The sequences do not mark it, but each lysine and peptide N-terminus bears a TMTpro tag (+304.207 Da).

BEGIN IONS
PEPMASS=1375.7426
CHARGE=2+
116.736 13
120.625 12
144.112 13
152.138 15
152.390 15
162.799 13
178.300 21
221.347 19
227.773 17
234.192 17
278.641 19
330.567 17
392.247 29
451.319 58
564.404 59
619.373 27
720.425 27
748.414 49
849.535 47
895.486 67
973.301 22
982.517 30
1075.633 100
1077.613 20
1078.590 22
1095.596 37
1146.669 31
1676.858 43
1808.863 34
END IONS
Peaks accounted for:
mz,ion
392.247,b1
451.319,y1
564.404,y2
619.373,b3
720.425,a4
748.414,b4
849.535,y5
895.486,b5
982.517,b6
1075.633,y7
1095.596,b7
1146.669,y8
Best candidate: SLNEFSITGSTYAPEGEVLK - very high
Modified residues: only the fixed ones
Elemental formula: C111[13C]14H198N24[15N]4O40
Calculated mass: 2749.4671 Da
Bond coverage: 11 of 19
Species: Mus musculus
Peptide ends: one end was not made by the enzyme

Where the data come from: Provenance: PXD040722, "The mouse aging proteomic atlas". Sample organism: Mus musculus. Recorded for this sample: strain: C57BL/6J; genotype: wild type; mixed in run: ages 6, 15, 24 and 30 months. Protease used: trypsin. Run on Orbitrap Fusion Lumos.